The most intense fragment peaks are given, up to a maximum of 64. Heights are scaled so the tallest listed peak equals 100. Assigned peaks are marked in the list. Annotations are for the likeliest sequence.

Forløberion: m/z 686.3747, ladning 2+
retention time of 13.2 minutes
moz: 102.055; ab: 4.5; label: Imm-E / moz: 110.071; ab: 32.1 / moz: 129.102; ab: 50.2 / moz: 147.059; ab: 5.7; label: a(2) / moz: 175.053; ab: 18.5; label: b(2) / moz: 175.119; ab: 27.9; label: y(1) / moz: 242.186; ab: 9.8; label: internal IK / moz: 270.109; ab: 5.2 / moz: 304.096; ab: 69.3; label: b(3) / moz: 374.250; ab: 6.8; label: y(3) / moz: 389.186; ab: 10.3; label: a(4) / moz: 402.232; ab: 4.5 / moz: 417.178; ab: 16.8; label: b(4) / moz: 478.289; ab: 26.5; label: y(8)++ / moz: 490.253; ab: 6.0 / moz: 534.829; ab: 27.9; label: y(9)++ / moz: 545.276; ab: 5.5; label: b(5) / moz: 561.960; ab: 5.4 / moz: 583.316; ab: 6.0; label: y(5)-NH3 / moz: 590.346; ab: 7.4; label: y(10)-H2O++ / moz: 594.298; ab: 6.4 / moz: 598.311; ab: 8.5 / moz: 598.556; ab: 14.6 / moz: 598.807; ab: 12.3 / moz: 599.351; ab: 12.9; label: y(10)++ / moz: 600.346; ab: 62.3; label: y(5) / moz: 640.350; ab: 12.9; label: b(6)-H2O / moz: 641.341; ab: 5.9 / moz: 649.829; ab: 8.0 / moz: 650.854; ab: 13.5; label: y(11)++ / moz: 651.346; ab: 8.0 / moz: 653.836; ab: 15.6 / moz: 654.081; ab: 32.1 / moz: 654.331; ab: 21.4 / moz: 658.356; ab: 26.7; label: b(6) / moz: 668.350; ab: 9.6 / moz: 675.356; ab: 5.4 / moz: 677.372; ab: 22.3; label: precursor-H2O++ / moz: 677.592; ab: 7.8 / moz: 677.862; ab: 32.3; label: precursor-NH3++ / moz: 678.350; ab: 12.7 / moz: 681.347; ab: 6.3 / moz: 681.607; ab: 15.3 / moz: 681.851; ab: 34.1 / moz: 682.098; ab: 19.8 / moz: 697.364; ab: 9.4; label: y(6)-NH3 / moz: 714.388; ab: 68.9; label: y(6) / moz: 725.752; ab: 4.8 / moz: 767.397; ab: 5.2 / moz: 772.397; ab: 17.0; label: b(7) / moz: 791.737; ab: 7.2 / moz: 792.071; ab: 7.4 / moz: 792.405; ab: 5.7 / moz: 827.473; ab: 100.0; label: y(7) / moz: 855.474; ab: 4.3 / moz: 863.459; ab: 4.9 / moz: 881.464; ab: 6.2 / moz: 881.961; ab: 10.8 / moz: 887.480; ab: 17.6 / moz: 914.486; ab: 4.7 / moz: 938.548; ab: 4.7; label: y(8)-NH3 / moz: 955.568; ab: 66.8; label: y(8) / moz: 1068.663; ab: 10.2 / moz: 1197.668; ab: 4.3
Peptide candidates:
  ACEIKLNPEAKR: 0.99
PTMs: none; Elemental formula: C58H102N18O18S; Calculated monoisotopic mass: 1370.7340 Da; Bonds covered: 9 of 11; Measured neutral mass: 1370.735 Da

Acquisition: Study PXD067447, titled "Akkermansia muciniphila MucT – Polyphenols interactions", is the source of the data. Source organism: Akkermansia muciniphila ATCC BAA-835. enzyme=trypsin. The instrument was Orbitrap Exploris 480, and the fragmentation method was HCD.